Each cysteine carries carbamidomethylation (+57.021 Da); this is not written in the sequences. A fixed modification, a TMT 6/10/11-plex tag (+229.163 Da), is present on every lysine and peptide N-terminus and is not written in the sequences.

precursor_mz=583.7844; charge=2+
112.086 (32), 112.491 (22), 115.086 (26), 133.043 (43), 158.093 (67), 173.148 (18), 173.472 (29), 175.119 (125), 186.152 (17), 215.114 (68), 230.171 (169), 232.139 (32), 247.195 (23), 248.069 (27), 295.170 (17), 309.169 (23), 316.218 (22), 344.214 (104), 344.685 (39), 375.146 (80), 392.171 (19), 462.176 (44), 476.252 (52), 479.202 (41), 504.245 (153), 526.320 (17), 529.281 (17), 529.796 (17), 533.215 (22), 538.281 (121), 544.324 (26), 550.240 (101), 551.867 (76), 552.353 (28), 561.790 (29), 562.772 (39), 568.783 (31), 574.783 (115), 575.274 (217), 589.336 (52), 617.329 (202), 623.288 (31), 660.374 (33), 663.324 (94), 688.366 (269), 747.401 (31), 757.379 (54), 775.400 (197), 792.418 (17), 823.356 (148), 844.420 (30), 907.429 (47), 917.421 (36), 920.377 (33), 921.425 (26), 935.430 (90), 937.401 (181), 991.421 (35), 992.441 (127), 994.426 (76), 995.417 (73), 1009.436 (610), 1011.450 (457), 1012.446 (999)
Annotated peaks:
112.09 → imm. R-NH3
133.04 → imm. C(cam)
158.09 → y1-NH3
175.12 → y1
215.11 → y2-NH3
230.17 → intact tag
232.14 → y2
248.07 → internal-SC
316.22 → a1
344.21 → b1
375.15 → y3-NH3
392.17 → y3
462.18 → y4-NH3
476.25 → a2
479.20 → y4
504.25 → b2
533.22 → y5-NH3
550.24 → y5
574.78 → precursor-H2O 2+
575.27 → precursor-NH3 2+
589.34 → a3
617.33 → b3
660.37 → a4
663.32 → y6
688.37 → b4
747.40 → a5
757.38 → b5-H2O
775.40 → b5
823.36 → y7
907.43 → a6
917.42 → b6-H2O
935.43 → b6
992.44 → b7
Putative peptide: NCLASCGR
How sure: firm, 99%
Mods: only the fixed ones; Molecular formula: C42[13C]4H80N15[15N]O15S2; Error: +0.6 ppm; Cleavages seen: 7 of 7; Observed mass: 1165.554 Da

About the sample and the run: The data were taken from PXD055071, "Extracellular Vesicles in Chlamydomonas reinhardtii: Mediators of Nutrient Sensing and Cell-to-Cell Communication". Taxonomy: Chlamydomonas reinhardtii. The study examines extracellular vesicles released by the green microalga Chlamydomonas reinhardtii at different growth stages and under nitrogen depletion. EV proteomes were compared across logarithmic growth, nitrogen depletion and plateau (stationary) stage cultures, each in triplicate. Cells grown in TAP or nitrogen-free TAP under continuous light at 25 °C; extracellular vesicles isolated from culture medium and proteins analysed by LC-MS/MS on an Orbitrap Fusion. Conditions of this sample: material: extracellular vesicles from culture medium. Enzyme used for proteolysis: trypsin. Acquired on Orbitrap Fusion with HCD.